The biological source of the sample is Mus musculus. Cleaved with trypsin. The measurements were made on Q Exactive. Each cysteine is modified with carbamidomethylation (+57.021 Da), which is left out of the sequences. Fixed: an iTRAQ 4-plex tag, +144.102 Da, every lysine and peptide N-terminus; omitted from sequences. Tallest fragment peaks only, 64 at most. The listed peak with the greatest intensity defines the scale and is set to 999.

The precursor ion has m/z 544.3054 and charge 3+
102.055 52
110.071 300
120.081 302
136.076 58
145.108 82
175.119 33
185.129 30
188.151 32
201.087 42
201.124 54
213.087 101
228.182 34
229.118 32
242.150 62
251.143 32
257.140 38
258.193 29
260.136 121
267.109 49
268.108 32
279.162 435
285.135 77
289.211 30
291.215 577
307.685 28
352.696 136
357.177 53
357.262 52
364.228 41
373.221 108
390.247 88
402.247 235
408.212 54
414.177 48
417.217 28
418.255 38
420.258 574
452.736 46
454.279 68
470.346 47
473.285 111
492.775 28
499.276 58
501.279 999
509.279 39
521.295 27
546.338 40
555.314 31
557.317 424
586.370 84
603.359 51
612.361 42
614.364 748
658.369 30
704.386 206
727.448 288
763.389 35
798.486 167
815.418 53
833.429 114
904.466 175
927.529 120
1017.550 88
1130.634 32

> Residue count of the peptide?
11 residues in total.

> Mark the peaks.
| m/z | ion |
|---|---|
| 291.22 | y1 +K |
| 420.26 | y2 +E |
| 557.32 | y3 +H |
| 279.16 | y3 2+ |
| 704.39 | y4 +F |
| 352.70 | y4 2+ |
| 833.43 | y5 +E |
| 417.22 | y5 2+ |
| 904.47 | y6 +A |
| 452.74 | y6 2+ |
| 1017.55 | y7 +L |
| 509.28 | y7 2+ |
| 1130.63 | y8 +I |
| 260.14 | b1 +D |
| 373.22 | b2 +L |
| 501.28 | b3 +Q |
| 614.36 | b4 +I |
| 727.45 | b5 +L |
| 798.49 | b6 +A |
| 927.53 | b7 +E |
| 402.25 | y2-H2O |
| 815.42 | y5-H2O |
| 408.21 | y5-H2O 2+ |
| 473.29 | a3 |
| 586.37 | a4 |
| 185.13 | LA internal |
| 201.09 | AE internal |
| 242.15 | LQ internal |
| 257.14 | FH-CO internal |
| 267.11 | HE internal |
| 285.14 | FH internal |
| 414.18 | EFH internal |
| 102.06 | Imm-E |
| 110.07 | Imm-H |
| 120.08 | Imm-F |
| 145.11 | cleaved tag |

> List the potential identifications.
DLQILAEFHEK
Chance of being right: 99%
Alternatives: none close

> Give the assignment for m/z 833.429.
m/z 833.429 represents y5, namely the last 5 residues (EFHEK), charge 1+.

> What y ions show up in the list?
y1, y2, y3, y4, y5, y6, y7 and y8.

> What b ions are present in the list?
b1, b2, b3, b4, b5, b6 and b7.